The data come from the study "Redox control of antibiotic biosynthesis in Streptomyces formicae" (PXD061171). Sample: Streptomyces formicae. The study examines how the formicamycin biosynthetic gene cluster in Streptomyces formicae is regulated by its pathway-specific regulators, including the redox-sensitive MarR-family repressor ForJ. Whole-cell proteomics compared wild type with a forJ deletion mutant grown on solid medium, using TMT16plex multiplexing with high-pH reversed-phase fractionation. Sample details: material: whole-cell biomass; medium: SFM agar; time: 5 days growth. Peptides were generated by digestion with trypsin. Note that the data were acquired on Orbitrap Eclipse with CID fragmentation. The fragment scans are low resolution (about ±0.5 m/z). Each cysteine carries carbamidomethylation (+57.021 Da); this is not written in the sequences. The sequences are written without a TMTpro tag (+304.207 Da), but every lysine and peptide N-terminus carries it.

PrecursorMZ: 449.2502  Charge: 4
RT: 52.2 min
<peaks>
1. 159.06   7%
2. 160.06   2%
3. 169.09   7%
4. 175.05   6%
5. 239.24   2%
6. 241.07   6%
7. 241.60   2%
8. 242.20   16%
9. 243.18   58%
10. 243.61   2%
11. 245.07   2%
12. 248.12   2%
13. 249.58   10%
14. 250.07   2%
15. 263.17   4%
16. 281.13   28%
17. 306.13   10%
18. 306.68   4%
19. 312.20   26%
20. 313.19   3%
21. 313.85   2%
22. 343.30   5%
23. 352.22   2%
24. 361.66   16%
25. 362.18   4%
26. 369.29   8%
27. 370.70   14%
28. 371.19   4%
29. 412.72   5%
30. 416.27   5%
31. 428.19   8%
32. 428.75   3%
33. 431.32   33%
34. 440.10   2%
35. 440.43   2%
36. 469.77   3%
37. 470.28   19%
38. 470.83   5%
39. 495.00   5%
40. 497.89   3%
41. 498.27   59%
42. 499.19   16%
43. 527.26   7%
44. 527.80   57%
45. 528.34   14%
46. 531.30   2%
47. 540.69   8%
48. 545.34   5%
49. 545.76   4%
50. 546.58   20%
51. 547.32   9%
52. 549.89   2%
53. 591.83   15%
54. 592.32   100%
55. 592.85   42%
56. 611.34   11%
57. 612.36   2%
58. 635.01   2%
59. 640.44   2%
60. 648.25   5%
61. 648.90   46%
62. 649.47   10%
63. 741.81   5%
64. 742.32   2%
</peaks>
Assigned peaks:
175.05: y1
312.20: y2
498.27: y3
249.58: y3++
611.34: y4
306.13: y4++
370.70: y5++
428.19: y6++
369.29: b1++
470.28: b3++
527.80: b4++
592.32: b5++
648.90: b6++
540.69: b8+++
361.66: y5-H2O++
159.06: imm W
499.19: y3 M+1
612.36: y4 M+1
Peptide: KSDDELWHR
Reliability: very strong, 99%
PTMs: only the fixed ones; Calculated monoisotopic mass: 1792.9717 Da; Error: -0.0 ppm; Share of listed intensity explained: 54%; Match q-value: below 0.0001; Neutral mass: 1792.972 Da; Order not fixed by the main ion series: S2-D3